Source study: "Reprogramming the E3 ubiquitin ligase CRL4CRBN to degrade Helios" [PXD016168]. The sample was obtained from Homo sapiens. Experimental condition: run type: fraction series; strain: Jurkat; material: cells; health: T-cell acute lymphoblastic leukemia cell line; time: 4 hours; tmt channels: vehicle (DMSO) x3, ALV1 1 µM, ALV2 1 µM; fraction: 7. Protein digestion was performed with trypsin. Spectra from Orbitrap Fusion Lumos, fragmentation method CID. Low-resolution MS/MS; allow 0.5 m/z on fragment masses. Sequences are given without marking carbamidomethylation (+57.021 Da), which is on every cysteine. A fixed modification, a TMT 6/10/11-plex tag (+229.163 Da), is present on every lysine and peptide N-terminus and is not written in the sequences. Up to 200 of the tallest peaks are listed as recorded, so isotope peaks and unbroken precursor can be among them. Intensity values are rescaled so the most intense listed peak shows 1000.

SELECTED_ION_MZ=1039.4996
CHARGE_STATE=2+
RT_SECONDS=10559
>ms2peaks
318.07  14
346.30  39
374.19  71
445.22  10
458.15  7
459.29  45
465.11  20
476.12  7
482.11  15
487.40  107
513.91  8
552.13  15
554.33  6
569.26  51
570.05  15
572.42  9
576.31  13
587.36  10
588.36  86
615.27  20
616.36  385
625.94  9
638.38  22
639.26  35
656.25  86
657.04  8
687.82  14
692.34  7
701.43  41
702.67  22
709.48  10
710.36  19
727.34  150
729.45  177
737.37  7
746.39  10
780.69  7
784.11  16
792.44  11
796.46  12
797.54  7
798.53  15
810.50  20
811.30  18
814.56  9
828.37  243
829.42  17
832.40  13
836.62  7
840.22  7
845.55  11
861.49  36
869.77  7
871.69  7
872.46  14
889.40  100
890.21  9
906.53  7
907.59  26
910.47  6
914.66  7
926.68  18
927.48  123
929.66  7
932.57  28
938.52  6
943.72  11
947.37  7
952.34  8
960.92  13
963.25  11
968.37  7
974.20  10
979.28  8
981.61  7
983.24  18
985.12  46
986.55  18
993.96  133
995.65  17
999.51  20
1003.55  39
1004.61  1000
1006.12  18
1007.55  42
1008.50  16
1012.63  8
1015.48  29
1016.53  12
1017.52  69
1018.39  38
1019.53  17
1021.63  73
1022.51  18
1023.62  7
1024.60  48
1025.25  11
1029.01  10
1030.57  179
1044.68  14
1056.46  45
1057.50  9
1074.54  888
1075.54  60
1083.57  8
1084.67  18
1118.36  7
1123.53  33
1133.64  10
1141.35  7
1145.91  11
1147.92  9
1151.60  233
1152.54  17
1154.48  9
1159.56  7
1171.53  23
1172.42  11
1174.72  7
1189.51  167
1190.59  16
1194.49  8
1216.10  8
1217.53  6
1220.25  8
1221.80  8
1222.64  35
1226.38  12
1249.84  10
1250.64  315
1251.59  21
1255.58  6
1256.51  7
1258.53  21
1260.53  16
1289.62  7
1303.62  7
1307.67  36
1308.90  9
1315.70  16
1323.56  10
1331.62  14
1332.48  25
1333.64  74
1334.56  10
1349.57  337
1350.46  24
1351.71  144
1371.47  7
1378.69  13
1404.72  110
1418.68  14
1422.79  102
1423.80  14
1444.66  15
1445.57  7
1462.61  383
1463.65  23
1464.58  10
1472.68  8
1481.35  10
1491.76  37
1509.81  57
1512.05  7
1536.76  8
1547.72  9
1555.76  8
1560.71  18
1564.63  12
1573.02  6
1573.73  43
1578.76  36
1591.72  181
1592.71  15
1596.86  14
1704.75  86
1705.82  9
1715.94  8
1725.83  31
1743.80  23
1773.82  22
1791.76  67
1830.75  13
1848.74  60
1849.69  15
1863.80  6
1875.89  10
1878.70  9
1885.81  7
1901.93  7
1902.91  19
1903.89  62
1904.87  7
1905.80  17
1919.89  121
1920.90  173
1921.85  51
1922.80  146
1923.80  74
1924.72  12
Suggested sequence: GSLELCDFVTASSFCR
Certainty: very high
Next best: none found
Modifications: only the fixed ones
Elemental formula: C86[13C]4H141N22[15N]O29S2
Calculated mass: 2076.9812 Da
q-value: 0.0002
Measured neutral mass: 2076.985 Da
Order not fixed by the main ion series: S13-F14
Peaks accounted for: [(346.30, "a(2)"), (374.19, "b(2)"), (459.29, "a(3)"), (487.40, "b(3)"), (569.26, "y(4)"), (588.36, "a(4)"), (616.36, "b(4)"), (638.38, "y(5)-H2O"), (639.26, "y(5)-NH3"), (656.25, "y(5)"), (701.43, "a(5)"), (727.34, "y(6)"), (729.45, "b(5)"), (810.50, "y(7)-H2O"), (828.37, "y(7)"), (829.42, "y(7)+i"), (861.49, "a(6)"), (889.40, "b(6)"), (890.21, "b(6)+i"), (927.48, "y(8)"), (1004.61, "b(7)"), (1030.57, "parent-H2O^2"), (1056.46, "y(9)-H2O"), (1074.54, "y(9)"), (1075.54, "y(9)+i"), (1123.53, "a(8)"), (1151.60, "b(8)"), (1152.54, "b(8)+i"), (1171.53, "y(10)-H2O"), (1172.42, "y(10)-H2O+i"), (1189.51, "y(10)"), (1190.59, "y(10)+i"), (1222.64, "a(9)"), (1250.64, "b(9)"), (1251.59, "b(9)+i"), (1332.48, "y(11)-NH3"), (1333.64, "b(10)-H2O"), (1334.56, "b(10)-H2O+i"), (1349.57, "y(11)"), (1350.46, "y(11)+i"), (1351.71, "b(10)"), (1404.72, "b(11)-H2O"), (1422.79, "b(11)"), (1423.80, "b(11)+i"), (1462.61, "y(12)"), (1463.65, "y(12)+i"), (1491.76, "b(12)-H2O"), (1509.81, "b(12)"), (1573.73, "y(13)-H2O"), (1578.76, "b(13)-H2O"), (1591.72, "y(13)"), (1592.71, "y(13)+i"), (1704.75, "y(14)"), (1705.82, "y(14)+i"), (1725.83, "b(14)-H2O"), (1743.80, "b(14)"), (1773.82, "y(15)-H2O"), (1791.76, "y(15)"), (1903.89, "b(15)"), (1904.87, "b(15)+i")]